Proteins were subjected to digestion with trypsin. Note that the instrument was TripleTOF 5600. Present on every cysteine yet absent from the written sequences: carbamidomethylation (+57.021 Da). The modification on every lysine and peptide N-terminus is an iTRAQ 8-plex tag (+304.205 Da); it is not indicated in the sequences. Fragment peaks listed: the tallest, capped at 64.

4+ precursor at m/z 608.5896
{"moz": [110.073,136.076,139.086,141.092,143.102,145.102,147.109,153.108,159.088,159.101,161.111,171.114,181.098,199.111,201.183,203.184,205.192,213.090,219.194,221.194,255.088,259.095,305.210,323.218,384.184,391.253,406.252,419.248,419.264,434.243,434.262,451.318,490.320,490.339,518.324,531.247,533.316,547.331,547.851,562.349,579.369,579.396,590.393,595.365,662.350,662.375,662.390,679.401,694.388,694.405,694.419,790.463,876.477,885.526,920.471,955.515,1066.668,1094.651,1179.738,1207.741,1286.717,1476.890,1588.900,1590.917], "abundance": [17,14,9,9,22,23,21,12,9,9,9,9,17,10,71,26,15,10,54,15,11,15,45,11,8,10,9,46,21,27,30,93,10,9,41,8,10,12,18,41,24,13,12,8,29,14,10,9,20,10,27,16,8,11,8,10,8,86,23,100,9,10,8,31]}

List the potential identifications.
#1 ELDKLPTANFDQK [very high]

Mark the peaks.
305.210 (tag ion), 384.184 (internal PTAN), 406.252 (a1), 434.262 (b1), 451.318 (y1), 547.331 (b2), 547.851 (b4(2+)), 562.349 (y2-NH3), 579.369 (y2), 595.365 (b5-H2O(2+)), 662.375 (b3), 694.405 (y3), 694.419 (b7-H2O(2+)), 885.526 (y10(2+)), 955.515 (y5), 1066.668 (a4), 1094.651 (b4), 1207.741 (b5), 1476.890 (b8), 1590.917 (b9)

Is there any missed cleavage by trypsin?
1, after K4.

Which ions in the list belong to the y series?
y1, y2, y3, y5 and y10.

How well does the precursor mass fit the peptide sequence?
The calculated m/z equals 608.6044; accordingly, the error equals -24.4 ppm.